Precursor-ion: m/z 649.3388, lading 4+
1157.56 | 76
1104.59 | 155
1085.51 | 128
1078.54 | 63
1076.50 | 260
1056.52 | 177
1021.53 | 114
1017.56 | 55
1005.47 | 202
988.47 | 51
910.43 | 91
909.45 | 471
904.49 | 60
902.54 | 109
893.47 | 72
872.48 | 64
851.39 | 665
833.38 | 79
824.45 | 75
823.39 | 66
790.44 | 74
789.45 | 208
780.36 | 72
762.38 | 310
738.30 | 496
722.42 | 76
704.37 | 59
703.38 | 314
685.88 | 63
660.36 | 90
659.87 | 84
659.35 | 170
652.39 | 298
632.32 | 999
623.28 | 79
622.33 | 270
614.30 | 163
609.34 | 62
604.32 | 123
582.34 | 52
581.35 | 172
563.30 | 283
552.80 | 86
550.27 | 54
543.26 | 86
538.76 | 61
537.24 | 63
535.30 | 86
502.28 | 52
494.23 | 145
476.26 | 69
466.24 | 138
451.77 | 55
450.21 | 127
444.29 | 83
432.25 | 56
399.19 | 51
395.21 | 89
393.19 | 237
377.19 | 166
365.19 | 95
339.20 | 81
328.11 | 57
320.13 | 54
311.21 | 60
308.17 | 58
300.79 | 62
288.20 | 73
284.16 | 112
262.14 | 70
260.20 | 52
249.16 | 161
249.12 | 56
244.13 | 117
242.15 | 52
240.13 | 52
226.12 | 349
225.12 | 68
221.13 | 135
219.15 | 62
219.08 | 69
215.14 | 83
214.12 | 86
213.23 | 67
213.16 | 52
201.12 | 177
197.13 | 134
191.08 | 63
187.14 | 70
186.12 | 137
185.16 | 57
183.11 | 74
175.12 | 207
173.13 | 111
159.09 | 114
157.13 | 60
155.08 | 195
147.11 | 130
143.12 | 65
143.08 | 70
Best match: AADHVEDLPGALSTLSDLHAHK(+27.99)LR
Match confidence: 90%
Precursor neutral mass: 2593.326 Da
Ions assigned: y1 175.12, y2 288.20, y3 444.29, y4 581.35, y5 652.39, y6 789.45, y7 902.54, y7^2 451.77, y8 1017.56, y9 1104.59, y9^2 552.80, y10^2 609.34, y11^2 659.87, y12^2 703.38, y16^2 872.48, b2 143.08, b5 494.23, b6 623.28, b7 738.30, b8 851.39, b10 1005.47, b11 1076.50, b11^2 538.76, b8-H2O 833.38, a5 466.24, a8 823.39, internal PGA 226.12, internal GAL 242.15, internal LPGA 339.20, internal AHK(+27.99) 365.19, y11^2 iso1 660.36

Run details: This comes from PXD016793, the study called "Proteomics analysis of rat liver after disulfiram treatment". Taxon: Rattus norvegicus. Sample details: strain: Sprague-Dawley; material: liver; treatment: none (standard diet alone); dose: 0 mg/kg body weight; medium: standard diet; time: 12 weeks. Proteolysis: trypsin. Spectra were recorded on Q Exactive using HCD fragmentation.